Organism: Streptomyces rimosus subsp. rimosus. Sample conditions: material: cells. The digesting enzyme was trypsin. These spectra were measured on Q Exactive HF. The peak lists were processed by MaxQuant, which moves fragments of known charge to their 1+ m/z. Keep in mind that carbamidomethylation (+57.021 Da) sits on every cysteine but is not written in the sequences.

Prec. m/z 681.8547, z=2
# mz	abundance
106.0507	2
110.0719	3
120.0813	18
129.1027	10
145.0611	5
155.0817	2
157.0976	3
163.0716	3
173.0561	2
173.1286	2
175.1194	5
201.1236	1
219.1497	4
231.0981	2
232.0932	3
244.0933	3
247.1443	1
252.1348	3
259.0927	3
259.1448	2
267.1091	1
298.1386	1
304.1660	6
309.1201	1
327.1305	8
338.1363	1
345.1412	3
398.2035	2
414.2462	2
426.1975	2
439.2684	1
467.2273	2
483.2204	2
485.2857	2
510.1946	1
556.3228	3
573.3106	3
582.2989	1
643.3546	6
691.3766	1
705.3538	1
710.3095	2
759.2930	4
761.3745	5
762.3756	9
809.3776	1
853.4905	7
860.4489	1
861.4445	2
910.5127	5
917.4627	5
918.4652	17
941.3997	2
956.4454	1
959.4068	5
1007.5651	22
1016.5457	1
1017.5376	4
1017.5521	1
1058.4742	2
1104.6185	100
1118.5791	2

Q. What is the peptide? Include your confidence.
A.
* EEPPGPLSAAPAAR [very high, 99%]

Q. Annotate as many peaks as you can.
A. 155.0817 internal PG, 173.1286 internal LS-CO, 175.1194 y1, 201.1236 internal LS, 231.0981 a2, 252.1348 internal PPG, 259.0927 b2, 338.1363 b3-H2O, 414.2462 y4, 485.2857 y5, 556.3228 y6, 643.3546 y7, 853.4905 y9, 910.5127 y10, 1007.5651 y11, 1104.6185 y12

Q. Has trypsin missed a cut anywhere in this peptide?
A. No site was missed.

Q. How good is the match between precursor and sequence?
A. The calculated m/z comes out at 681.8542, for an error of +0.7 ppm.

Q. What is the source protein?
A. Bifunctional phosphoglucose/phosphomannose isomerase (SRIMR7_25100, A0ABY3ZAF5), residues 321 to 334.

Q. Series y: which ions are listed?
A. y1, y4, y5, y6, y7, y9, y10, y11 and y12.